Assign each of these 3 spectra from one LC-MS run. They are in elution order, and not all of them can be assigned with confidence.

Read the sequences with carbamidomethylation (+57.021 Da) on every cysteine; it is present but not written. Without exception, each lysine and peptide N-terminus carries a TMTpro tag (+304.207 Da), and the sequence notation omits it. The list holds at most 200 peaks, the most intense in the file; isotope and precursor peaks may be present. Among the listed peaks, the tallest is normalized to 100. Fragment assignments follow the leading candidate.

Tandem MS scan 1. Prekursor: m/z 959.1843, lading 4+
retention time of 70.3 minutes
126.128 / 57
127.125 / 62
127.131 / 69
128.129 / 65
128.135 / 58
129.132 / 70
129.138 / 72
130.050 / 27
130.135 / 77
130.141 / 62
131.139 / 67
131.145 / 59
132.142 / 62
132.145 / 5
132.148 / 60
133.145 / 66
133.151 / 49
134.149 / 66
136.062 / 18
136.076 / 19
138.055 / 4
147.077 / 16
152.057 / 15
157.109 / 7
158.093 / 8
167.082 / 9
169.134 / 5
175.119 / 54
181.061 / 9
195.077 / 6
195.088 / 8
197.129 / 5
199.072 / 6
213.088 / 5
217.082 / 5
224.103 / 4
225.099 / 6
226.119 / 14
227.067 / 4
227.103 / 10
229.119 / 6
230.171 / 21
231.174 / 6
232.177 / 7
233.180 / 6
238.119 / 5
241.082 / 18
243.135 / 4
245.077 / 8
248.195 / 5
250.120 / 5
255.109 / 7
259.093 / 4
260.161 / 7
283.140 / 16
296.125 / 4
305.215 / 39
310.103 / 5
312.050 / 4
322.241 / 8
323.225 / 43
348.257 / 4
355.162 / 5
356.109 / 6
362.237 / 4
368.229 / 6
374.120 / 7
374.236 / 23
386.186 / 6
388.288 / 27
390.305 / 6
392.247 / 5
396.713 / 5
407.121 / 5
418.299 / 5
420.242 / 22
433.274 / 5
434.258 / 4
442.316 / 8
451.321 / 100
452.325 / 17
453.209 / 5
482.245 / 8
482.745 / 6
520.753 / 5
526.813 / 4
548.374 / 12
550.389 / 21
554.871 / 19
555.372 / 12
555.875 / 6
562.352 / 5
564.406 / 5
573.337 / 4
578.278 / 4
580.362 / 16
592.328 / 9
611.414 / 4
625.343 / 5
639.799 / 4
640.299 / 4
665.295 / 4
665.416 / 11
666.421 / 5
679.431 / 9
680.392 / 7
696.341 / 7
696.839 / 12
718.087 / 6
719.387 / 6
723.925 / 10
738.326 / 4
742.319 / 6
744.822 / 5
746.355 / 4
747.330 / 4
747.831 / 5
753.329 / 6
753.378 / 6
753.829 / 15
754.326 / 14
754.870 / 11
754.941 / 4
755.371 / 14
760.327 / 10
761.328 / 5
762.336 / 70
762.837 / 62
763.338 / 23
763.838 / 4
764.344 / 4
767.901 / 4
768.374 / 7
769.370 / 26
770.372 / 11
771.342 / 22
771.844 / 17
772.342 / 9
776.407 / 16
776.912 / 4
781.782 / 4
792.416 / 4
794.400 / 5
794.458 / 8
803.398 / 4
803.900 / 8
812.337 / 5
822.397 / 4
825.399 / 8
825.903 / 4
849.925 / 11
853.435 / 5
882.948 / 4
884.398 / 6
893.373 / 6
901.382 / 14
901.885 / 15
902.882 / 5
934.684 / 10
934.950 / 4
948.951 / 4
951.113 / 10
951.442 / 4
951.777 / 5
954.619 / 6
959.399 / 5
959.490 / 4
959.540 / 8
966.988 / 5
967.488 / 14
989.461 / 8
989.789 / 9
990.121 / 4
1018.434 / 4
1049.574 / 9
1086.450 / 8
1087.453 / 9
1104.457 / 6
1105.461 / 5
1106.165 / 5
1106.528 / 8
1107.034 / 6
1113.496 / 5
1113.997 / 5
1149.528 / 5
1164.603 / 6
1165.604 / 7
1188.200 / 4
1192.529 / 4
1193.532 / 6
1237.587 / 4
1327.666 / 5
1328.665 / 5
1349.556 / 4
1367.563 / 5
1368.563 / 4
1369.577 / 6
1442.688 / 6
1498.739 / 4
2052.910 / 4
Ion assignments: y_1 +R at 175.119 | y_3 +YD at 453.209 | y_6 +SGY at 760.327 | y_9 +SQE at 1104.457 | b_1 +D at 420.242 | b_4 +SFD at 769.370 | b_5 +D at 884.398 | b_6++ +R at 520.753 | b_11++ at 754.870 | b_12++ +P at 803.398 | b_15++ +VLD at 966.988 | y_1-H2O at 157.109 | y_1-NH3 at 158.093 | y_6-H2O at 742.319 | y_9-H2O at 1086.450 | y_11-H3PO4++ at 665.295 | y_13-H3PO4++ at 762.336 | y_15-H3PO4++ at 901.382 | y_19-H3PO4++ at 1113.496 | b_11-NH3++ at 746.355 | b_20-H3PO4++ at 1237.587 | a_1 at 392.247 | immonium Y at 136.076 | tag ion at 305.215 | reporter ion at 126.128 | reporter ion at 127.125 | reporter ion at 127.131 | reporter ion at 128.129 | reporter ion at 128.135 | reporter ion at 129.132 | reporter ion at 129.138 | reporter ion at 130.135 | reporter ion at 130.141 | reporter ion at 131.139 | reporter ion at 131.145 | reporter ion at 132.142 | reporter ion at 132.145 | reporter ion at 132.148 | reporter ion at 133.145 | reporter ion at 133.151 | reporter ion at 134.149 | b_11++ 13C at 755.371 | y_6 13C at 761.328 | y_13-H3PO4++ 13C at 762.837 | y_13-H3PO4++ 13C2 at 763.338 | y_13-H3PO4++ 13C3 at 763.838 | b_4 13C at 770.372 | b_12++ 13C at 803.900 | y_15-H3PO4++ 13C at 901.885 | b_15++ 13C at 967.488 | y_9-H2O 13C at 1087.453 | y_9 13C at 1105.461 | y_19-H3PO4++ 13C at 1113.997
Putative peptide: DSFDDRGPSLNPVLDYDHGS(ph)RSQESGYYDR isolated at M+2, tentative; DSFDDRGPSLNPVLDYDHGSRS(ph)QESGYYDR isolated at M+2, doubtful; DSFDDRGPSLNPVLDY(ph)DHGSRSQESGYYDR isolated at M+2, doubtful; DSFDDRGPSLNPVLDYDHGSRSQES(ph)GYYDR isolated at M+2, doubtful
These differ only in where the modification sits.
Measured neutral mass: 3832.708 Da (M+2 peak)

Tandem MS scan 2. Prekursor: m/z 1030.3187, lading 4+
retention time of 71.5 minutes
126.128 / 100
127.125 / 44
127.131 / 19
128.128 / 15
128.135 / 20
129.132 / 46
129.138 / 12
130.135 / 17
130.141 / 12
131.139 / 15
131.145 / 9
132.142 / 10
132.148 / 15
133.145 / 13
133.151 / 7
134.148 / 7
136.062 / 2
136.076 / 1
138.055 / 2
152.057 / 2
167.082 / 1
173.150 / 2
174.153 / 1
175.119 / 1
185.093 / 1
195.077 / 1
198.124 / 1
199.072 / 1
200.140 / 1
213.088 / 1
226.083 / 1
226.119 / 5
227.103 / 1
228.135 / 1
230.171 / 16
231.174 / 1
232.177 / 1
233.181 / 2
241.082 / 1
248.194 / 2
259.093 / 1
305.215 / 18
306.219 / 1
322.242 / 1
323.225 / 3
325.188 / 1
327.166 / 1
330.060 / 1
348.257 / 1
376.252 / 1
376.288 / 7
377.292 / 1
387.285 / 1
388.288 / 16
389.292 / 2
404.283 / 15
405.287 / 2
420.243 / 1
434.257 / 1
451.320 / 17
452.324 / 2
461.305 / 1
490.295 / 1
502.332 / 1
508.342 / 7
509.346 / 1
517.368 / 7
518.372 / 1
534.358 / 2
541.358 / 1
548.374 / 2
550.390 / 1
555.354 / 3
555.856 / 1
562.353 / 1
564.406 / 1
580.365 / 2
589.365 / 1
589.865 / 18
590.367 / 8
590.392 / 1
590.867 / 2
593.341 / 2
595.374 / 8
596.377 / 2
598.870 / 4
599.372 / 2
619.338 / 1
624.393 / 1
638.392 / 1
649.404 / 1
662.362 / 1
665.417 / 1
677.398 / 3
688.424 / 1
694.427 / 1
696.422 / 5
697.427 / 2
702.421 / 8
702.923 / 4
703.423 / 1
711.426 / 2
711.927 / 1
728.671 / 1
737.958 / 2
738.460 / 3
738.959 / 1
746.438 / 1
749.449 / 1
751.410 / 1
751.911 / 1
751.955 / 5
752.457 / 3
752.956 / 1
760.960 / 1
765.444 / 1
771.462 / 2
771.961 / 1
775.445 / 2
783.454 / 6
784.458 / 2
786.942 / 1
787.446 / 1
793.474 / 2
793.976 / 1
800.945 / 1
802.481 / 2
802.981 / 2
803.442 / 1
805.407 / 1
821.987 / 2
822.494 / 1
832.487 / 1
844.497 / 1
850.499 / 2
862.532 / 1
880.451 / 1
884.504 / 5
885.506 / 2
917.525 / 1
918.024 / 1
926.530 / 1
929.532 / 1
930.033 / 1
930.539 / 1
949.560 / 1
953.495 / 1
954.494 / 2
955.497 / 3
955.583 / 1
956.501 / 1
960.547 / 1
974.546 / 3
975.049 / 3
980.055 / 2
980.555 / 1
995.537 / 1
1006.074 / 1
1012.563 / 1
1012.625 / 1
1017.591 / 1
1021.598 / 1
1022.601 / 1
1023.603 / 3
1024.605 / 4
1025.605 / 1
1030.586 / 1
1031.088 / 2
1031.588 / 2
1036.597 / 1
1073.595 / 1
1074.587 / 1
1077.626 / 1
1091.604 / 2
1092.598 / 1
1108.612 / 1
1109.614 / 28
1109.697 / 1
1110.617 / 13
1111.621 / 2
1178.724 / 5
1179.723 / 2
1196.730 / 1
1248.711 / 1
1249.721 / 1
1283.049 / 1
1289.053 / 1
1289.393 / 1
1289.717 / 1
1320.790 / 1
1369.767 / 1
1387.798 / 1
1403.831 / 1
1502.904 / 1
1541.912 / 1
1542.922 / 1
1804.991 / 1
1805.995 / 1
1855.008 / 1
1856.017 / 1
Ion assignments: y_1 +K at 451.320 | y_2 +G at 508.342 | y_3 +S at 595.374 | y_4 +T at 696.422 | y_5 +S at 783.454 | y_6 +T at 884.504 | y_7 +Q at 1012.563 | y_8 +P at 1109.614 | y_9 +K at 1541.912 | y_9++ at 771.462 | y_10++ +T at 821.987 | y_12++ +TN at 929.532 | y_13++ +T at 980.055 | y_14++ +I at 1036.597 | b_1 +V at 404.283 | b_2 +L at 517.368 | b_3 +C at 677.398 | b_4 +K at 1109.697 | b_4++ at 555.354 | b_7++ +S(ph)PQ at 751.410 | b_8++ +V at 800.945 | y_5-H2O at 765.444 | y_7-NH3 at 995.537 | y_8-H2O at 1091.604 | b_5-H3PO4 at 1178.724 | b_5-H3PO4++ at 589.865 | b_6-H3PO4++ at 638.392 | b_7-H3PO4 at 1403.831 | b_7-H3PO4++ at 702.421 | b_8-H3PO4 at 1502.904 | b_8-H3PO4++ at 751.955 | b_9-H3PO4++ at 802.481 | b_11-H3PO4++ at 917.525 | b_12-H3PO4++ at 974.546 | a_1 at 376.288 | a_3 at 649.404 | int PQ-CO at 198.124 | int QV-CO at 200.140 | int PQ at 226.119 | int QV at 228.135 | int PQV at 325.188 | int PQT at 327.166 | int TK at 534.358 | int CK at 593.341 | int TNTK at 749.449 | tag ion at 305.215 | reporter ion at 126.128 | reporter ion at 127.125 | reporter ion at 127.131 | reporter ion at 128.128 | reporter ion at 128.135 | reporter ion at 129.132 | reporter ion at 129.138 | reporter ion at 130.135 | reporter ion at 130.141 | reporter ion at 131.139 | reporter ion at 131.145 | reporter ion at 132.142 | reporter ion at 132.148 | reporter ion at 133.145 | reporter ion at 133.151 | reporter ion at 134.148 | tag ion 13C at 306.219 | a_1 13C at 377.292 | b_1 13C at 405.287 | y_1 13C at 452.324 | y_2 13C at 509.346 | b_2 13C at 518.372 | b_4++ 13C at 555.856 | b_5-H3PO4++ 13C at 590.367 | b_5-H3PO4++ 13C2 at 590.867 | y_3 13C at 596.377 | y_4 13C at 697.427 | b_7-H3PO4++ 13C at 702.923 | b_7-H3PO4++ 13C2 at 703.423 | b_7++ 13C at 751.911 | b_8-H3PO4++ 13C at 752.457 | b_8-H3PO4++ 13C2 at 752.956 | y_9++ 13C at 771.961 | y_5 13C at 784.458 | b_9-H3PO4++ 13C at 802.981 | y_10++ 13C at 822.494 | y_6 13C at 885.506 | b_11-H3PO4++ 13C at 918.024 | y_12++ 13C at 930.033 | y_12++ 13C2 at 930.539 | b_12-H3PO4++ 13C at 975.049 | y_13++ 13C at 980.555 | y_8 13C at 1110.617 | y_8 13C2 at 1111.621 | b_5-H3PO4 13C at 1179.723 | y_9 13C at 1542.922
Putative peptide: VLCKS(ph)PQVTTENITTNTKPQTSTSGK isolated at M+1, confident
Share of listed intensity explained: 79%; Cleavages seen: 19 of 25; Measured neutral mass: 4117.246 Da (M+1 peak)

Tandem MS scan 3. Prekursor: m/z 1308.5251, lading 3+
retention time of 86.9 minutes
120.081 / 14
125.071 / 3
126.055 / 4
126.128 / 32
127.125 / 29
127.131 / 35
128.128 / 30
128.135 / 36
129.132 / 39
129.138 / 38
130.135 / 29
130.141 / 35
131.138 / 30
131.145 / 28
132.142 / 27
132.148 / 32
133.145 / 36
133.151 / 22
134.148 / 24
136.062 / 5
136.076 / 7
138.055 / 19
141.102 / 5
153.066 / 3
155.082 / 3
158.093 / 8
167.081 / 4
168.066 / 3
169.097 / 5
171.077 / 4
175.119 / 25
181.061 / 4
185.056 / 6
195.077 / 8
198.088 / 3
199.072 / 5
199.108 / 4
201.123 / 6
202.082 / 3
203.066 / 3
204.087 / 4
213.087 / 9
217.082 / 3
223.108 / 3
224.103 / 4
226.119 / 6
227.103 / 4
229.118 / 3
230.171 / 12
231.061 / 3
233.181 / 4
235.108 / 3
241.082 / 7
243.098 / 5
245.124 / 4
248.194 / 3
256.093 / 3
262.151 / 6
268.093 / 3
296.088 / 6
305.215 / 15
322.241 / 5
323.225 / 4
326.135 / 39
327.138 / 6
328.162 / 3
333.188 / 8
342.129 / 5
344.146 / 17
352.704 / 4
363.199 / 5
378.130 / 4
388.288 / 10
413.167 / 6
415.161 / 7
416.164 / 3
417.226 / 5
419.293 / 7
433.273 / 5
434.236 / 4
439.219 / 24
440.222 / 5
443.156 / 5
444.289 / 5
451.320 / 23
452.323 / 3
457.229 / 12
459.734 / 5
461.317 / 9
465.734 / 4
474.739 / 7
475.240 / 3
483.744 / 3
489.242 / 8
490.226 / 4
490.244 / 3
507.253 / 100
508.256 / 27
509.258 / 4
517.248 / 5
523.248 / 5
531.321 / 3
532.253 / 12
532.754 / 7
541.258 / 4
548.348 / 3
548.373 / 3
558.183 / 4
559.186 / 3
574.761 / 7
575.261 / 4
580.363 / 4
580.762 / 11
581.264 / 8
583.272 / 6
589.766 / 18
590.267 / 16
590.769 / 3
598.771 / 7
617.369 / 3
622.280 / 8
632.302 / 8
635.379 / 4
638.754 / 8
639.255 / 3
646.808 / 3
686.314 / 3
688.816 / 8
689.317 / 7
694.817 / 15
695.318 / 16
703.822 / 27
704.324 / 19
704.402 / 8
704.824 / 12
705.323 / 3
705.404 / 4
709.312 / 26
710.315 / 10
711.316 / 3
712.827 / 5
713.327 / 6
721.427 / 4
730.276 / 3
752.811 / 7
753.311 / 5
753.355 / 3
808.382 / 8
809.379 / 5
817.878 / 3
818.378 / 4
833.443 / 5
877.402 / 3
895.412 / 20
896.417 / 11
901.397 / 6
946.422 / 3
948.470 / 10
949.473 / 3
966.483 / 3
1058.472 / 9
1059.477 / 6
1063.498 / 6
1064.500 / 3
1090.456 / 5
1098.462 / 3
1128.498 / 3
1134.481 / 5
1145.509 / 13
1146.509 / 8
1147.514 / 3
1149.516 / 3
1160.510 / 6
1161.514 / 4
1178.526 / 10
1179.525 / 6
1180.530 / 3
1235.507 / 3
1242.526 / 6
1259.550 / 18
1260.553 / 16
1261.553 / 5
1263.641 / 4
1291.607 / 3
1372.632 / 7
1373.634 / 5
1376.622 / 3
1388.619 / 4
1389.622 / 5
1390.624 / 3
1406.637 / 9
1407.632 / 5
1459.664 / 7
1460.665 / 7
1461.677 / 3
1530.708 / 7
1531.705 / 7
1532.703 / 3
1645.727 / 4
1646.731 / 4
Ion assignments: y_1 +R at 175.119 | y_2 +S at 262.151 | y_3 +T at 363.199 | y_5 +GS at 507.253 | y_6 +D at 622.280 | y_7 +S at 709.312 | y_8 +V at 808.382 | y_9 +S at 895.412 | y_10 +Y at 1058.472 | y_11 +S at 1145.509 | y_12 +N at 1259.550 | y_13 +I at 1372.632 | y_14 +S at 1459.664 | y_15 +A at 1530.708 | y_16 +D at 1645.727 | b_1 +R at 461.317 | b_2 +S at 548.348 | b_3 +S at 635.379 | b_8++ at 638.754 | b_10++ +LD at 752.811 | y_1-NH3 at 158.093 | y_2-NH3 at 245.124 | y_5-H2O at 489.242 | y_5-NH3 at 490.226 | y_9-H2O at 877.402 | y_12-NH3 at 1242.526 | b_2-NH3 at 531.321 | b_3-H2O at 617.369 | b_4-H3PO4 at 704.402 | b_4-H3PO4++ at 352.704 | b_5-H3PO4 at 833.443 | b_5-H3PO4++ at 417.226 | b_6-H3PO4 at 948.470 | b_6-H3PO4++ at 474.739 | b_7-H3PO4 at 1063.498 | b_7-H3PO4++ at 532.253 | b_8-H3PO4 at 1178.526 | b_8-H3PO4++ at 589.766 | b_9-H3PO4 at 1291.607 | b_10-H3PO4 at 1406.637 | b_10-H3PO4++ at 703.822 | b_11-H3PO4++ at 753.355 | b_12-H3PO4++ at 817.878 | int SD-H2O at 185.056 | int SI at 201.123 | int NS at 202.082 | int SD at 203.066 | int DL at 229.118 | int DD at 231.061 | int DDL at 344.146 | int DFD at 378.130 | int LDVE at 457.229 | immonium F at 120.081 | immonium Y at 136.076 | tag ion at 305.215 | reporter ion at 126.128 | reporter ion at 127.125 | reporter ion at 127.131 | reporter ion at 128.128 | reporter ion at 128.135 | reporter ion at 129.132 | reporter ion at 129.138 | reporter ion at 130.135 | reporter ion at 130.141 | reporter ion at 131.138 | reporter ion at 131.145 | reporter ion at 132.142 | reporter ion at 132.148 | reporter ion at 133.145 | reporter ion at 133.151 | reporter ion at 134.148 | b_6-H3PO4++ 13C at 475.240 | y_5-H2O 13C at 490.244 | y_5 13C at 508.256 | y_5 13C2 at 509.258 | b_7-H3PO4++ 13C at 532.754 | b_8-H3PO4++ 13C at 590.267 | b_8-H3PO4++ 13C2 at 590.769 | b_8++ 13C at 639.255 | b_10-H3PO4++ 13C at 704.324 | b_10-H3PO4++ 13C2 at 704.824 | b_10-H3PO4++ 13C3 at 705.323 | b_4-H3PO4 13C at 705.404 | y_7 13C at 710.315 | y_7 13C2 at 711.316 | b_10++ 13C at 753.311 | y_8 13C at 809.379 | b_12-H3PO4++ 13C at 818.378 | y_9 13C at 896.417 | b_6-H3PO4 13C at 949.473 | y_10 13C at 1059.477 | b_7-H3PO4 13C at 1064.500 | y_11 13C at 1146.509 | y_11 13C2 at 1147.514 | b_8-H3PO4 13C at 1179.525 | b_8-H3PO4 13C2 at 1180.530 | y_12 13C at 1260.553 | y_12 13C2 at 1261.553 | y_13 13C at 1373.634 | b_10-H3PO4 13C at 1407.632 | y_14 13C at 1460.665 | y_14 13C2 at 1461.677 | y_15 13C at 1531.705 | y_15 13C2 at 1532.703 | y_16 13C at 1646.731
Putative peptide: RSSS(ph)EDDDLDVES(ph)DFDDASINSYSVSDGSTSR isolated at M+2, fairly confident; RSS(ph)SEDDDLDVES(ph)DFDDASINSYSVSDGSTSR isolated at M+2, doubtful; RS(ph)SSEDDDLDVES(ph)DFDDASINSYSVSDGSTSR isolated at M+2, doubtful
These differ only in where the modification sits.
Share of listed intensity explained: 70%; Cleavages seen: 20 of 31; Measured neutral mass: 3922.553 Da (M+2 peak)

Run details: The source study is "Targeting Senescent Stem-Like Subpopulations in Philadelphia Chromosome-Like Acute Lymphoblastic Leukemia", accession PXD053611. The sample originates from Mus musculus. The study looks for mechanisms of therapeutic escape in CRLF2-rearranged Ph-like acute lymphoblastic leukemia patient-derived xenografts treated in vivo with the JAK inhibitor ruxolitinib. Leukemia cells harvested at five treatment timepoints from two xenograft models were combined in one TMT16 phosphoproteomics pool. The pool was fractionated, and each run is one fraction. The sample was digested using trypsin. The instrument in this experiment was Q Exactive HF; ions were fragmented by HCD.